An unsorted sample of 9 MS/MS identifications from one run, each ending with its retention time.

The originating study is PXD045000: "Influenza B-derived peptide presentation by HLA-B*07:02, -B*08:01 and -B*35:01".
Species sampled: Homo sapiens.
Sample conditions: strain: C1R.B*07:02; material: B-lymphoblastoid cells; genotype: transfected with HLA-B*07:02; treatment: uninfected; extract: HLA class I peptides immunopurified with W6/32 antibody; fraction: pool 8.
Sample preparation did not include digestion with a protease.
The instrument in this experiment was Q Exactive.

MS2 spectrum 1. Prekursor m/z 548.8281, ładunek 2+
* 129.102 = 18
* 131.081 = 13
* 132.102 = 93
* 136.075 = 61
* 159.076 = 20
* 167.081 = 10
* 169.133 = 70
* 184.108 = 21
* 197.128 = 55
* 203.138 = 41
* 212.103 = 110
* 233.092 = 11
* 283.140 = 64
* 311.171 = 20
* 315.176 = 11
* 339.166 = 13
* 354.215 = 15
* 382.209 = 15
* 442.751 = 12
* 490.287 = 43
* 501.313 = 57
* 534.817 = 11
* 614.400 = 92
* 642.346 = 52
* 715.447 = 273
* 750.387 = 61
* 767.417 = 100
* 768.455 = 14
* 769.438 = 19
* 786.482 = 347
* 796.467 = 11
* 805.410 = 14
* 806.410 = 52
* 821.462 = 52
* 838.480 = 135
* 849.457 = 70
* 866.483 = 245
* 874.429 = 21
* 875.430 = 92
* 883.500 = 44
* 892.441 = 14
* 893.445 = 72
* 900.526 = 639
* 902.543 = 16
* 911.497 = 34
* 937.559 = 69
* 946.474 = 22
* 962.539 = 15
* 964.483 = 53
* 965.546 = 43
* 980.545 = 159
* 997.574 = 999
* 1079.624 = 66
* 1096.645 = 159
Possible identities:
1. VPNATIRNVL 0.99
Assigned peaks:
* 129.102 = 18 (?)
* 131.081 = 13 (?)
* 132.102 = 93 (y1)
* 136.075 = 61 (?)
* 159.076 = 20 (?)
* 167.081 = 10 (?)
* 169.133 = 70 (a2)
* 184.108 = 21 (internal PN-28)
* 197.128 = 55 (b2)
* 203.138 = 41 (?)
* 212.103 = 110 (internal PN)
* 233.092 = 11 (?)
* 283.140 = 64 (internal PNA)
* 311.171 = 20 (b3)
* 315.176 = 11 (?)
* 339.166 = 13 (?)
* 354.215 = 15 (a4)
* 382.209 = 15 (b4)
* 442.751 = 12 (?)
* 490.287 = 43 (y9-18^2)
* 501.313 = 57 (y4)
* 534.817 = 11 (?)
* 614.400 = 92 (y5)
* 642.346 = 52 (?)
* 715.447 = 273 (y6)
* 750.387 = 61 (?)
* 767.417 = 100 (?)
* 768.455 = 14 (?)
* 769.438 = 19 (?)
* 786.482 = 347 (y7)
* 796.467 = 11 (?)
* 805.410 = 14 (?)
* 806.410 = 52 (?)
* 821.462 = 52 (?)
* 838.480 = 135 (?)
* 849.457 = 70 (b8-17)
* 866.483 = 245 (b8)
* 874.429 = 21 (?)
* 875.430 = 92 (?)
* 883.500 = 44 (y8-17)
* 892.441 = 14 (?)
* 893.445 = 72 (?)
* 900.526 = 639 (y8)
* 902.543 = 16 (?)
* 911.497 = 34 (?)
* 937.559 = 69 (a9)
* 946.474 = 22 (?)
* 962.539 = 15 (?)
* 964.483 = 53 (?)
* 965.546 = 43 (b9)
* 980.545 = 159 (y9-17)
* 997.574 = 999 (y9)
* 1079.624 = 66 (?)
* 1096.645 = 159 (parent)
RT (min): 41.0

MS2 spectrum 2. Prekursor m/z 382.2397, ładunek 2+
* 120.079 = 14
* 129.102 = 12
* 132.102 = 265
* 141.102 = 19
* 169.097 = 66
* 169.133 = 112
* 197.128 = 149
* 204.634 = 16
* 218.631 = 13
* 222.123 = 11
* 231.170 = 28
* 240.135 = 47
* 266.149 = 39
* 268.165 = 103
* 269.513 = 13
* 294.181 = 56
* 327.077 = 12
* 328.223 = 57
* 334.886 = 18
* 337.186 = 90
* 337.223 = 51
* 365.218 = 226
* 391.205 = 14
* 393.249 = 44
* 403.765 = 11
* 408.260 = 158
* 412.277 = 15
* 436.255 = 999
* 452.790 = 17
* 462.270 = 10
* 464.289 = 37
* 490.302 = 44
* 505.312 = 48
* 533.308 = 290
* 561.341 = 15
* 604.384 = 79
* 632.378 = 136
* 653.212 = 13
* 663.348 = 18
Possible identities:
1. APAPVPVL 0.99
Assigned peaks:
* 120.079 = 14 (?)
* 129.102 = 12 (?)
* 132.102 = 265 (y1)
* 141.102 = 19 (a2)
* 169.097 = 66 (b2)
* 169.133 = 112 (internal PV-28)
* 197.128 = 149 (internal PV)
* 204.634 = 16 (?)
* 218.631 = 13 (?)
* 222.123 = 11 (b3-18)
* 231.170 = 28 (y2)
* 240.135 = 47 (b3)
* 266.149 = 39 (internal PAP)
* 268.165 = 103 (internal APV)
* 269.513 = 13 (?)
* 294.181 = 56 (internal PVP)
* 327.077 = 12 (?)
* 328.223 = 57 (y3)
* 334.886 = 18 (?)
* 337.186 = 90 (b4)
* 337.223 = 51 (?)
* 365.218 = 226 (internal PAPV)
* 391.205 = 14 (?)
* 393.249 = 44 (internal PVPV)
* 403.765 = 11 (?)
* 408.260 = 158 (a5)
* 412.277 = 15 (?)
* 436.255 = 999 (b5)
* 452.790 = 17 (?)
* 462.270 = 10 (internal PAPVP)
* 464.289 = 37 (?)
* 490.302 = 44 (?)
* 505.312 = 48 (a6)
* 533.308 = 290 (b6)
* 561.341 = 15 (internal PAPVPV)
* 604.384 = 79 (a7)
* 632.378 = 136 (b7)
* 653.212 = 13 (?)
* 663.348 = 18 (?)
RT (min): 55.0

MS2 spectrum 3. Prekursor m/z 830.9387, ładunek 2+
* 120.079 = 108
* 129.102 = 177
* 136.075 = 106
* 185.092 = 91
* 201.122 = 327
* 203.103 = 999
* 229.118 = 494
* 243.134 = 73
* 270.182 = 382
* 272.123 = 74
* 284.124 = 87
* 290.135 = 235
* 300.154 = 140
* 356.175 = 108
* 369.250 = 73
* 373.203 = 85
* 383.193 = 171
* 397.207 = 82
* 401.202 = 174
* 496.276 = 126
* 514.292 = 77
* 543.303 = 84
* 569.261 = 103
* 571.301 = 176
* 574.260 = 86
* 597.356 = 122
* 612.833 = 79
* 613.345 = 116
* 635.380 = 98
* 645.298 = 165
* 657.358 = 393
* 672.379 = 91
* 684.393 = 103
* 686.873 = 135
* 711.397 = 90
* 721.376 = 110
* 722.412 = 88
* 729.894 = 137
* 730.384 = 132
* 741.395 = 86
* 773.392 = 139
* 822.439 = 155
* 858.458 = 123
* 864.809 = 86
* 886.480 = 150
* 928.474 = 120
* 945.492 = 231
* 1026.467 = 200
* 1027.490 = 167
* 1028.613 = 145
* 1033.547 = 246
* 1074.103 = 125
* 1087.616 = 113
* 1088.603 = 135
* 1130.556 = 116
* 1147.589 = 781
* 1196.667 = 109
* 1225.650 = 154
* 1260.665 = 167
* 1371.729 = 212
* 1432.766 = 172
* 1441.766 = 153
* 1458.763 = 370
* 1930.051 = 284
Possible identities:
1. VEATLNFLKAHFSPS 0.99
Assigned peaks:
* 120.079 = 108 (Imm-F)
* 129.102 = 177 (?)
* 136.075 = 106 (?)
* 185.092 = 91 (y2-18)
* 201.122 = 327 (a2)
* 203.103 = 999 (y2)
* 229.118 = 494 (b2)
* 243.134 = 73 (?)
* 270.182 = 382 (?)
* 272.123 = 74 (y3-18)
* 284.124 = 87 (?)
* 290.135 = 235 (y3)
* 300.154 = 140 (b3)
* 356.175 = 108 (?)
* 369.250 = 73 (?)
* 373.203 = 85 (?)
* 383.193 = 171 (b4-18)
* 397.207 = 82 (?)
* 401.202 = 174 (b4)
* 496.276 = 126 (b5-18)
* 514.292 = 77 (b5)
* 543.303 = 84 (?)
* 569.261 = 103 (?)
* 571.301 = 176 (?)
* 574.260 = 86 (y5)
* 597.356 = 122 (?)
* 612.833 = 79 (b11^2)
* 613.345 = 116 (?)
* 635.380 = 98 (?)
* 645.298 = 165 (y6)
* 657.358 = 393 (?)
* 672.379 = 91 (?)
* 684.393 = 103 (?)
* 686.873 = 135 (?)
* 711.397 = 90 (?)
* 721.376 = 110 (b13-17^2)
* 722.412 = 88 (?)
* 729.894 = 137 (b13^2)
* 730.384 = 132 (?)
* 741.395 = 86 (?)
* 773.392 = 139 (y7)
* 822.439 = 155 (?)
* 858.458 = 123 (?)
* 864.809 = 86 (?)
* 886.480 = 150 (y8)
* 928.474 = 120 (?)
* 945.492 = 231 (?)
* 1026.467 = 200 (?)
* 1027.490 = 167 (?)
* 1028.613 = 145 (?)
* 1033.547 = 246 (y9)
* 1074.103 = 125 (?)
* 1087.616 = 113 (b10)
* 1088.603 = 135 (?)
* 1130.556 = 116 (y10-17)
* 1147.589 = 781 (y10)
* 1196.667 = 109 (?)
* 1225.650 = 154 (?)
* 1260.665 = 167 (y11)
* 1371.729 = 212 (b12)
* 1432.766 = 172 (y13)
* 1441.766 = 153 (b13-17)
* 1458.763 = 370 (b13)
* 1930.051 = 284 (?)
RT (min): 54.3

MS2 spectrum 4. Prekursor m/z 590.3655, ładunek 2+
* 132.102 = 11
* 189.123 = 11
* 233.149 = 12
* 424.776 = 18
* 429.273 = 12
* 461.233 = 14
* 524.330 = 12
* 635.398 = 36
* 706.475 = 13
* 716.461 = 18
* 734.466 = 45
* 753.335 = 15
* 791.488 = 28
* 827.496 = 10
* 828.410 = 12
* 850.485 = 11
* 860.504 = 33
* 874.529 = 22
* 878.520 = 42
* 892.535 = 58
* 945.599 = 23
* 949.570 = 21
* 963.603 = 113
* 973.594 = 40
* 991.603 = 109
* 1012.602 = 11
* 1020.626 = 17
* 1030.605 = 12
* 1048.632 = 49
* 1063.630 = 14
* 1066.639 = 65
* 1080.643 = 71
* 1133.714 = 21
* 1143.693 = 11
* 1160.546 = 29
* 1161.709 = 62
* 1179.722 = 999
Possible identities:
1. VPRGPKVGSLGL 0.99
Assigned peaks:
* 132.102 = 11 (y1)
* 189.123 = 11 (y2)
* 233.149 = 12 (?)
* 424.776 = 18 (?)
* 429.273 = 12 (?)
* 461.233 = 14 (?)
* 524.330 = 12 (?)
* 635.398 = 36 (b6)
* 706.475 = 13 (a7)
* 716.461 = 18 (b7-18)
* 734.466 = 45 (b7)
* 753.335 = 15 (?)
* 791.488 = 28 (b8)
* 827.496 = 10 (y9)
* 828.410 = 12 (?)
* 850.485 = 11 (?)
* 860.504 = 33 (b9-18)
* 874.529 = 22 (?)
* 878.520 = 42 (b9)
* 892.535 = 58 (?)
* 945.599 = 23 (?)
* 949.570 = 21 (?)
* 963.603 = 113 (a10)
* 973.594 = 40 (b10-18)
* 991.603 = 109 (b10)
* 1012.602 = 11 (?)
* 1020.626 = 17 (a11)
* 1030.605 = 12 (b11-18)
* 1048.632 = 49 (b11)
* 1063.630 = 14 (y11-17)
* 1066.639 = 65 (?)
* 1080.643 = 71 (y11)
* 1133.714 = 21 (?)
* 1143.693 = 11 (?)
* 1160.546 = 29 (?)
* 1161.709 = 62 (?)
* 1179.722 = 999 (parent)
RT (min): 35.2

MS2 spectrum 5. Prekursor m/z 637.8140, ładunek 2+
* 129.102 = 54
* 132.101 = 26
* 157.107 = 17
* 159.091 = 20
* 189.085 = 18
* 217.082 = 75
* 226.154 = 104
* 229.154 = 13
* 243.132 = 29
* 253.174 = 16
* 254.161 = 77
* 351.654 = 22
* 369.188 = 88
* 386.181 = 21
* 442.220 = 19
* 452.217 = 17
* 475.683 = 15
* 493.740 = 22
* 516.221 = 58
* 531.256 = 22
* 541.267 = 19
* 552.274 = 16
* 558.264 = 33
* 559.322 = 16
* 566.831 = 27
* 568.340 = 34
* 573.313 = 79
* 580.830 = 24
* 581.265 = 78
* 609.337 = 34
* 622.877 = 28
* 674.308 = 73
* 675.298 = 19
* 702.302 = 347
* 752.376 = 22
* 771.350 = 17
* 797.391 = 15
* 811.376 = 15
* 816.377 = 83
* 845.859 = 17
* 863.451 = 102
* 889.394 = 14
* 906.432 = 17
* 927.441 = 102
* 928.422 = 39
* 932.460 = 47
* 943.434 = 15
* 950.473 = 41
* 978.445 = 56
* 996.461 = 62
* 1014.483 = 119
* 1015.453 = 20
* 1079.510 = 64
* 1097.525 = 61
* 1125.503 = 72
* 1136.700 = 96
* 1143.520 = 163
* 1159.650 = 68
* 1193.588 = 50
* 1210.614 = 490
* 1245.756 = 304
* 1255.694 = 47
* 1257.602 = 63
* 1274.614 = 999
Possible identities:
1. RPDM[+15.9949]WPKSEL 0.99
Assigned peaks:
* 129.102 = 54 (?)
* 132.101 = 26 (y1)
* 157.107 = 17 (?)
* 159.091 = 20 (Imm-W)
* 189.085 = 18 (?)
* 217.082 = 75 (?)
* 226.154 = 104 (?)
* 229.154 = 13 (?)
* 243.132 = 29 (y2-18)
* 253.174 = 16 (?)
* 254.161 = 77 (b2)
* 351.654 = 22 (b5^2)
* 369.188 = 88 (b3)
* 386.181 = 21 (?)
* 442.220 = 19 (?)
* 452.217 = 17 (?)
* 475.683 = 15 (?)
* 493.740 = 22 (?)
* 516.221 = 58 (b4)
* 531.256 = 22 (?)
* 541.267 = 19 (?)
* 552.274 = 16 (?)
* 558.264 = 33 (?)
* 559.322 = 16 (?)
* 566.831 = 27 (?)
* 568.340 = 34 (?)
* 573.313 = 79 (y5)
* 580.830 = 24 (?)
* 581.265 = 78 (?)
* 609.337 = 34 (?)
* 622.877 = 28 (?)
* 674.308 = 73 (a5)
* 675.298 = 19 (?)
* 702.302 = 347 (b5)
* 752.376 = 22 (?)
* 771.350 = 17 (internal PDM[+15.9949]WPK)
* 797.391 = 15 (?)
* 811.376 = 15 (?)
* 816.377 = 83 (?)
* 845.859 = 17 (?)
* 863.451 = 102 (b7-64)
* 889.394 = 14 (?)
* 906.432 = 17 (y7)
* 927.441 = 102 (b7)
* 928.422 = 39 (?)
* 932.460 = 47 (?)
* 943.434 = 15 (?)
* 950.473 = 41 (?)
* 978.445 = 56 (?)
* 996.461 = 62 (b8-18)
* 1014.483 = 119 (b8)
* 1015.453 = 20 (?)
* 1079.510 = 64 (?)
* 1097.525 = 61 (?)
* 1125.503 = 72 (b9-18)
* 1136.700 = 96 (?)
* 1143.520 = 163 (b9)
* 1159.650 = 68 (?)
* 1193.588 = 50 (?)
* 1210.614 = 490 (?)
* 1245.756 = 304 (?)
* 1255.694 = 47 (?)
* 1257.602 = 63 (?)
* 1274.614 = 999 (parent)
RT (min): 32.9

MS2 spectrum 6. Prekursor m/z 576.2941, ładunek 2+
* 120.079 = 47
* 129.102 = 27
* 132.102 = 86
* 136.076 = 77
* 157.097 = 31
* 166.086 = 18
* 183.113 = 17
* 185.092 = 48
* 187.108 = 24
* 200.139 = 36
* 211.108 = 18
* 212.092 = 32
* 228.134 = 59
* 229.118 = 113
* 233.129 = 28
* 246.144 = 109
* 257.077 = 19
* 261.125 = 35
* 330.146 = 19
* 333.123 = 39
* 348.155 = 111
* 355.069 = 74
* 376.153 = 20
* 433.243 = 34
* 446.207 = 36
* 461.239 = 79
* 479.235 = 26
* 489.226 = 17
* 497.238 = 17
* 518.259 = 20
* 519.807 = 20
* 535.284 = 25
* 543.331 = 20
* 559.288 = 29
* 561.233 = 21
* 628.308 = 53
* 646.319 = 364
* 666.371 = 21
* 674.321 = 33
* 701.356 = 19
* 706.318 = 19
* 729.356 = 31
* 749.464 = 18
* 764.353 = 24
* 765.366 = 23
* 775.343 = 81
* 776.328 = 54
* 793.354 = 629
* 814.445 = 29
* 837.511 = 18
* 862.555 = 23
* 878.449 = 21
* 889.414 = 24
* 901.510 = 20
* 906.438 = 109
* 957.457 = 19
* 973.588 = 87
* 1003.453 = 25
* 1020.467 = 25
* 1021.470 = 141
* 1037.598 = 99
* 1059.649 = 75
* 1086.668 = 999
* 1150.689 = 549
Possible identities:
1. SPYLGQM[+15.9949]INL 0.99
Assigned peaks:
* 120.079 = 47 (?)
* 129.102 = 27 (?)
* 132.102 = 86 (y1)
* 136.076 = 77 (Imm-Y)
* 157.097 = 31 (a2)
* 166.086 = 18 (?)
* 183.113 = 17 (?)
* 185.092 = 48 (b2)
* 187.108 = 24 (?)
* 200.139 = 36 (?)
* 211.108 = 18 (?)
* 212.092 = 32 (?)
* 228.134 = 59 (y2-18)
* 229.118 = 113 (y2-17)
* 233.129 = 28 (internal PY-28)
* 246.144 = 109 (y2)
* 257.077 = 19 (?)
* 261.125 = 35 (internal PY)
* 330.146 = 19 (b3-18)
* 333.123 = 39 (internal GQM[+15.9949])
* 348.155 = 111 (b3)
* 355.069 = 74 (?)
* 376.153 = 20 (?)
* 433.243 = 34 (a4)
* 446.207 = 36 (internal LGQM[+15.9949])
* 461.239 = 79 (b4)
* 479.235 = 26 (?)
* 489.226 = 17 (?)
* 497.238 = 17 (?)
* 518.259 = 20 (b5)
* 519.807 = 20 (?)
* 535.284 = 25 (?)
* 543.331 = 20 (?)
* 559.288 = 29 (internal PYLGQ)
* 561.233 = 21 (?)
* 628.308 = 53 (b6-18)
* 646.319 = 364 (b6)
* 666.371 = 21 (?)
* 674.321 = 33 (y6-17)
* 701.356 = 19 (?)
* 706.318 = 19 (internal PYLGQM[+15.9949])
* 729.356 = 31 (b7-64)
* 749.464 = 18 (?)
* 764.353 = 24 (?)
* 765.366 = 23 (?)
* 775.343 = 81 (b7-18)
* 776.328 = 54 (b7-17)
* 793.354 = 629 (b7)
* 814.445 = 29 (?)
* 837.511 = 18 (?)
* 862.555 = 23 (?)
* 878.449 = 21 (a8)
* 889.414 = 24 (b8-17)
* 901.510 = 20 (?)
* 906.438 = 109 (b8)
* 957.457 = 19 (?)
* 973.588 = 87 (?)
* 1003.453 = 25 (b9-17)
* 1020.467 = 25 (?)
* 1021.470 = 141 (?)
* 1037.598 = 99 (?)
* 1059.649 = 75 (?)
* 1086.668 = 999 (?)
* 1150.689 = 549 (?)
RT (min): 60.2

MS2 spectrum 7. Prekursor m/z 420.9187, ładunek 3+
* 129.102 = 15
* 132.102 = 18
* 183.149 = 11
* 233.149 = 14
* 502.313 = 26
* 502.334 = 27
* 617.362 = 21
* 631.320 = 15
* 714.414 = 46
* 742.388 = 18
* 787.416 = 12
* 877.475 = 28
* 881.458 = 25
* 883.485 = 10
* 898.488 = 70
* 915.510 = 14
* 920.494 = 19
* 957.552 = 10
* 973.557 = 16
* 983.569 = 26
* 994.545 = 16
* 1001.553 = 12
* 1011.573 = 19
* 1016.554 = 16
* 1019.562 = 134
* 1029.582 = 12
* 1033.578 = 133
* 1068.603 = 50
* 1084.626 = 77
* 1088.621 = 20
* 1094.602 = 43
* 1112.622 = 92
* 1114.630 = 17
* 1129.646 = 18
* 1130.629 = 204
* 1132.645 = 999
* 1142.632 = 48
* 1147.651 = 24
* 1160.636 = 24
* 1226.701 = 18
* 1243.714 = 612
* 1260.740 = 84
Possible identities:
1. KVRYPDRITL 0.99
Assigned peaks:
* 129.102 = 15 (?)
* 132.102 = 18 (y1)
* 183.149 = 11 (?)
* 233.149 = 14 (y2)
* 502.313 = 26 (?)
* 502.334 = 27 (y4)
* 617.362 = 21 (y5)
* 631.320 = 15 (?)
* 714.414 = 46 (y6)
* 742.388 = 18 (b6-17)
* 787.416 = 12 (?)
* 877.475 = 28 (y7)
* 881.458 = 25 (?)
* 883.485 = 10 (?)
* 898.488 = 70 (b7-17)
* 915.510 = 14 (b7)
* 920.494 = 19 (?)
* 957.552 = 10 (?)
* 973.557 = 16 (?)
* 983.569 = 26 (?)
* 994.545 = 16 (?)
* 1001.553 = 12 (?)
* 1011.573 = 19 (b8-17)
* 1016.554 = 16 (y8-17)
* 1019.562 = 134 (?)
* 1029.582 = 12 (?)
* 1033.578 = 133 (y8)
* 1068.603 = 50 (?)
* 1084.626 = 77 (?)
* 1088.621 = 20 (?)
* 1094.602 = 43 (?)
* 1112.622 = 92 (b9-17)
* 1114.630 = 17 (y9-18)
* 1129.646 = 18 (b9)
* 1130.629 = 204 (?)
* 1132.645 = 999 (y9)
* 1142.632 = 48 (?)
* 1147.651 = 24 (?)
* 1160.636 = 24 (?)
* 1226.701 = 18 (?)
* 1243.714 = 612 (?)
* 1260.740 = 84 (parent)
RT (min): 31.2

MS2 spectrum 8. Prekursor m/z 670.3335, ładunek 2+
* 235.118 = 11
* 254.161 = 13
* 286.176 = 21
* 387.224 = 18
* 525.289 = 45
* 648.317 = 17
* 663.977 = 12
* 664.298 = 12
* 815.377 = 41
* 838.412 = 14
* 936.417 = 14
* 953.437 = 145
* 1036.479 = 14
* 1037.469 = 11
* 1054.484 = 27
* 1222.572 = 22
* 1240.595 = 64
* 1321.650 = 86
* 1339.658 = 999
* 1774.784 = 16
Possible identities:
1. RPRDPSEDTPAV 0.99
Assigned peaks:
* 235.118 = 11 (?)
* 254.161 = 13 (b2)
* 286.176 = 21 (y3)
* 387.224 = 18 (y4)
* 525.289 = 45 (b4)
* 648.317 = 17 (?)
* 663.977 = 12 (?)
* 664.298 = 12 (?)
* 815.377 = 41 (y8)
* 838.412 = 14 (b7)
* 936.417 = 14 (b8-17)
* 953.437 = 145 (b8)
* 1036.479 = 14 (b9-18)
* 1037.469 = 11 (b9-17)
* 1054.484 = 27 (b9)
* 1222.572 = 22 (b11)
* 1240.595 = 64 (?)
* 1321.650 = 86 (?)
* 1339.658 = 999 (parent)
* 1774.784 = 16 (?)
RT (min): 24.4

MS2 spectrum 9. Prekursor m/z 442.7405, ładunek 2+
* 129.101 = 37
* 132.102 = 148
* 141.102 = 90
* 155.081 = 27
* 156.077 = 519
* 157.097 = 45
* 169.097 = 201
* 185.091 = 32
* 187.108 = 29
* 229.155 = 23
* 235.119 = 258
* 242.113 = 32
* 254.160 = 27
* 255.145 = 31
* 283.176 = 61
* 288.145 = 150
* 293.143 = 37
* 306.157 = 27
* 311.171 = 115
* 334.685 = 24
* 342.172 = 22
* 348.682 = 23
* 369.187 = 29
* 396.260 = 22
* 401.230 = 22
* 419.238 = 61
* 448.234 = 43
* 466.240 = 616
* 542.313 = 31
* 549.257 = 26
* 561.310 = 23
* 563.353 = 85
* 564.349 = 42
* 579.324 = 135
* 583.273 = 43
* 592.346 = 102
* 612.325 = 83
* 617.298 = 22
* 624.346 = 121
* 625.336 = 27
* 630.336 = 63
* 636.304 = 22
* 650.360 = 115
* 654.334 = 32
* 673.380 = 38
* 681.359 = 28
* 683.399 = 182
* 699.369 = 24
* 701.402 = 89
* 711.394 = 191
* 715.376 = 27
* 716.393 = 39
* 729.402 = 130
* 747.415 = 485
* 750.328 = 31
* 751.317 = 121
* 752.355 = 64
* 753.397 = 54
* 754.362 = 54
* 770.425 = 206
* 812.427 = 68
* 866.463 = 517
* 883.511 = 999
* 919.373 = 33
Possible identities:
1. HPALPGGVH 0.99
Assigned peaks:
* 129.101 = 37 (internal GV-28)
* 132.102 = 148 (?)
* 141.102 = 90 (internal PA-28)
* 155.081 = 27 (internal PG)
* 156.077 = 519 (y1)
* 157.097 = 45 (internal GV)
* 169.097 = 201 (internal PA)
* 185.091 = 32 (?)
* 187.108 = 29 (?)
* 229.155 = 23 (?)
* 235.119 = 258 (b2)
* 242.113 = 32 (?)
* 254.160 = 27 (?)
* 255.145 = 31 (y2)
* 283.176 = 61 (?)
* 288.145 = 150 (b3-18)
* 293.143 = 37 (?)
* 306.157 = 27 (b3)
* 311.171 = 115 (internal PGGV)
* 334.685 = 24 (?)
* 342.172 = 22 (?)
* 348.682 = 23 (?)
* 369.187 = 29 (y4)
* 396.260 = 22 (?)
* 401.230 = 22 (b4-18)
* 419.238 = 61 (b4)
* 448.234 = 43 (?)
* 466.240 = 616 (y5)
* 542.313 = 31 (?)
* 549.257 = 26 (?)
* 561.310 = 23 (?)
* 563.353 = 85 (?)
* 564.349 = 42 (?)
* 579.324 = 135 (y6)
* 583.273 = 43 (?)
* 592.346 = 102 (?)
* 612.325 = 83 (b7-18)
* 617.298 = 22 (?)
* 624.346 = 121 (?)
* 625.336 = 27 (?)
* 630.336 = 63 (b7)
* 636.304 = 22 (?)
* 650.360 = 115 (y7)
* 654.334 = 32 (?)
* 673.380 = 38 (?)
* 681.359 = 28 (?)
* 683.399 = 182 (?)
* 699.369 = 24 (?)
* 701.402 = 89 (?)
* 711.394 = 191 (b8-18)
* 715.376 = 27 (?)
* 716.393 = 39 (?)
* 729.402 = 130 (b8)
* 747.415 = 485 (y8)
* 750.328 = 31 (?)
* 751.317 = 121 (?)
* 752.355 = 64 (?)
* 753.397 = 54 (?)
* 754.362 = 54 (?)
* 770.425 = 206 (?)
* 812.427 = 68 (?)
* 866.463 = 517 (?)
* 883.511 = 999 (?)
* 919.373 = 33 (?)
RT (min): 24.8